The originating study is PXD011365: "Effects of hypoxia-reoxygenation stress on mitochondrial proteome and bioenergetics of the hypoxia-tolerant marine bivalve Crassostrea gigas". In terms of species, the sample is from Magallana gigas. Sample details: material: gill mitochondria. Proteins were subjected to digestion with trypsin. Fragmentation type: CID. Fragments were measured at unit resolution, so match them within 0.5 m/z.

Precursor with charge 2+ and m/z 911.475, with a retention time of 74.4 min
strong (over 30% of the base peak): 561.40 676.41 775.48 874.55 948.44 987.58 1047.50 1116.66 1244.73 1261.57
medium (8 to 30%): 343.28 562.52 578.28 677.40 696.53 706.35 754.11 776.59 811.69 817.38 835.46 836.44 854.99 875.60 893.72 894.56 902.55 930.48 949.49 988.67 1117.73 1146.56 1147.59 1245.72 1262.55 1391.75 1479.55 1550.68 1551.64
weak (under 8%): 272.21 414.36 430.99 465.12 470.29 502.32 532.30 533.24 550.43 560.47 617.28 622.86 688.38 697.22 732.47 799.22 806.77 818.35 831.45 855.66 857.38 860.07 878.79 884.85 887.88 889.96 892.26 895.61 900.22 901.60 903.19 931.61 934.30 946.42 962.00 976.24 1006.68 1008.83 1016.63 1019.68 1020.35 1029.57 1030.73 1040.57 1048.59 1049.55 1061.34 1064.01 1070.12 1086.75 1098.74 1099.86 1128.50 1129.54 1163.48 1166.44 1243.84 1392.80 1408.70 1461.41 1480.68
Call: LSDDFKEIVVDFAAPR, 99%
Elemental formula: C83H128N20O26 | Calculated mass: 1820.9309 Da | Bond coverage: 14 of 15 | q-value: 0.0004 | Observed mass: 1820.935 Da | Residues whose order the peaks leave open: P15-R16
Ion assignments: 561.40: y5, 1116.66: y10, 874.55: y8, 987.58: y9, 775.48: y7, 1261.57: b11, 676.41: y6, 1244.73: y11, 948.44: b8, 1047.50: b9, 1117.73: y10 isotope, 1146.56: b10, 817.38: b7-18, 696.53: y12^2, 835.46: b7, 875.60: y8 isotope, 1262.55: b11 isotope, 988.67: y9 isotope, 1550.68: b14, 754.11: y13^2, 811.69: y14^2, 776.59: y7 isotope, 902.55: precursor-18^2, 343.28: y3, 1245.72: y11 isotope, 578.28: b5, 706.35: b6, 1391.75: y12, 562.52: y5 isotope, 1551.64: b14 isotope, 930.48: b8-18, 854.99: y15^2, 1147.59: b10 isotope, 677.40: y6 isotope, 949.49: b8 isotope, 836.44: b7 isotope, 414.36: y4, 1048.59: b9 isotope, 1029.57: b9-18, 1392.80: y12 isotope, 1408.70: b12, 272.21: y2, 688.38: b6-18, 857.38: y8-17, 1030.73: b9-18 isotope